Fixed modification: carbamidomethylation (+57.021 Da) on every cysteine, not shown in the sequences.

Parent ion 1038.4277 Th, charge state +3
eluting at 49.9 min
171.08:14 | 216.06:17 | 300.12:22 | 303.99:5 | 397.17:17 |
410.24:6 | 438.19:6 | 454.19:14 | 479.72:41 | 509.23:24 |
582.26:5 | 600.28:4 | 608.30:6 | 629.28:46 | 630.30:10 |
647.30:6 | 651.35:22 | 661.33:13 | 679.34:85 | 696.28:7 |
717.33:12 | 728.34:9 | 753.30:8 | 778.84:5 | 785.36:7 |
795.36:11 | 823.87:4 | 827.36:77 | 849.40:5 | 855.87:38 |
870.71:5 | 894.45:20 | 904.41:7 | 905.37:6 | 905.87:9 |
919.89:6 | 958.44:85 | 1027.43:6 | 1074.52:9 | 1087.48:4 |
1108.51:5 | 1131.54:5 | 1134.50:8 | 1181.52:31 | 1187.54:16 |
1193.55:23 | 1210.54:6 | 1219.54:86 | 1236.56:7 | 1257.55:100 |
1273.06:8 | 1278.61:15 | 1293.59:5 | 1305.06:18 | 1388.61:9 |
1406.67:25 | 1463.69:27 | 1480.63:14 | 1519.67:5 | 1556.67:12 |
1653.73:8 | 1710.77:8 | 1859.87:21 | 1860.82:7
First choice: GTGCEPEETVMIGDDCRDDVGGAQNAGM(ox)R
Conf.: toss-up
Not ruled out: GTGCEPEETVM(ox)IGDDCRDDVGGAQNAGMR - long shot
Precursor neutral mass: 3112.261 Da
Fragment matches under the best match: 905.37 y17++, 1027.43 y19++ +MI, 1305.06 y24++, 753.30 y14-NH3++, 1273.06 y24-CH4SO++, 905.87 y17++ 13C

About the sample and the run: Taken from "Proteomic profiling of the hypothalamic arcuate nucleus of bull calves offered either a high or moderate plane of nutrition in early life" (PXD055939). Source species: Bos taurus. Sample details: material: hypothalamic arcuate nucleus. The protease here was trypsin. MS/MS on Q Exactive HF, fragmentation by HCD.